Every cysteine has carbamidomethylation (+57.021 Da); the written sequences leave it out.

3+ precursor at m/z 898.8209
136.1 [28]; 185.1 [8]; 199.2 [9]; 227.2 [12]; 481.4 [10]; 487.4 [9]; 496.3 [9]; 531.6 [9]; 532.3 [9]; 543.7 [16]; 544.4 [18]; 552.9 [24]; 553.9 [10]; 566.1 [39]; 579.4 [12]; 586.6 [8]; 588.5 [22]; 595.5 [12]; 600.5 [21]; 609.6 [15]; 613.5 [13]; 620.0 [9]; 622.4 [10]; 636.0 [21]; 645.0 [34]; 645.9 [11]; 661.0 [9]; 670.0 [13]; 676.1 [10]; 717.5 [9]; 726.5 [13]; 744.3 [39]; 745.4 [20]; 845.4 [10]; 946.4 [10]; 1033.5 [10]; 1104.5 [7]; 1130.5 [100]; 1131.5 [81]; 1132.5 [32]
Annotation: y(7)+ = 744.3, y(8)+ = 845.4, y(10)+ = 1033.5, y(11)+ = 1130.5, y(11)++ = 566.1, y(12)++ = 622.4, b(2)+ = 227.2, b(11)+ = 1104.5, b(11)++ = 552.9, b(12)++ = 609.6, b(13)++ = 645.0, b(14)++ = 726.5, b(14)-H2O++ = 717.5, a(2)+ = 199.2, y(9)+ or y(18)++ = 946.4, Y immonium = 136.1, y(7)+ 13C = 745.4, y(11)+ 13C = 1131.5
Peptide matches:
* ILTPQHGGAQTIAYLPSTTPTATNLK (0.90)
PTMs: none; Formula: C120H196N32O38; Mass error: +0.8 ppm; Matched intensity: 62%

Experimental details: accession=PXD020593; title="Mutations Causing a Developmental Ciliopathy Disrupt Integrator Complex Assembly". Species listed for the study: Drosophila melanogaster and Homo sapiens. Digestion protease: trypsin. Note that the instrument was Orbitrap Fusion. Expect fragment mass errors of up to 0.5 m/z.